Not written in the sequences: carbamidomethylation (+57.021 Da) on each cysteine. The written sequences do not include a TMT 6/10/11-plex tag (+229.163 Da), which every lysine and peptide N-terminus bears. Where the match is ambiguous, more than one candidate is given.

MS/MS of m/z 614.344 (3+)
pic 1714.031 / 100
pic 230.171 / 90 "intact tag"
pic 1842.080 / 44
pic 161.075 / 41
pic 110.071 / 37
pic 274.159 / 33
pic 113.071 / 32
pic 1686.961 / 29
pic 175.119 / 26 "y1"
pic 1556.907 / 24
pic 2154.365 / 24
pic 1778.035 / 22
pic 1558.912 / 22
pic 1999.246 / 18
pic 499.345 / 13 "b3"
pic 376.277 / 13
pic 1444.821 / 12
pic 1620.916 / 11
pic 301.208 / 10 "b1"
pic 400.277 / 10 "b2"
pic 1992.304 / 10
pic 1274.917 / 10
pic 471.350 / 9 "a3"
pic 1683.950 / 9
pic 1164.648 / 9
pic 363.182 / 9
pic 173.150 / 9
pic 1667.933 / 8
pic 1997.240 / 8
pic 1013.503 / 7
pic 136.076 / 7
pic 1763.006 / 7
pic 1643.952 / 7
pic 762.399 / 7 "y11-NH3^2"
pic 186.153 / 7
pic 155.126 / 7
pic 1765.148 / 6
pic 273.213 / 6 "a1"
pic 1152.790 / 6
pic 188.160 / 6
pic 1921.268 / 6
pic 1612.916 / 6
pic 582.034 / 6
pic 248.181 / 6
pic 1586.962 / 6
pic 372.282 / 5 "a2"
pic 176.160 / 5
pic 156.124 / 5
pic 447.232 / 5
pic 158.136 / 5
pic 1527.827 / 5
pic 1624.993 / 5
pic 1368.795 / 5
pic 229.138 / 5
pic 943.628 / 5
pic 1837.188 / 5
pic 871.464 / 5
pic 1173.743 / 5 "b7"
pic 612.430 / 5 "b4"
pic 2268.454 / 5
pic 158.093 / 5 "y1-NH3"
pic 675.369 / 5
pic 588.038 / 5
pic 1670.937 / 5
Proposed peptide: AVVLM(ox)GKNTM(ox)MR
Assignment confidence: tentative, 45%
Also possible: AVVLM(ox)GKNTMM(ox)R (tentative, 40%)
Same sequence; the site is what is uncertain.
Protein: Large ribosomal subunit protein uL10 (RPLP0, P05388)
Location: 51-62
Protein's organism: Homo sapiens

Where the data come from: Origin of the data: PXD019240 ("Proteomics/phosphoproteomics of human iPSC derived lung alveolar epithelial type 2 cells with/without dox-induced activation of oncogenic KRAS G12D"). Sample from Homo sapiens. Sample details: strain: iPSC line with NKX2-1 GFP and SFTPC tdTomato reporters; material: iPSC-derived alveolar epithelial type 2 cells; genotype: doxycycline-inducible KRAS G12D in AAVS1; extract: whole proteome; tmt mix: doxycycline vs vehicle. The enzyme used for digestion was trypsin. The instrument used was Q Exactive HF-X. Fragments with a clear isotope pattern were recalculated as singly charged ions.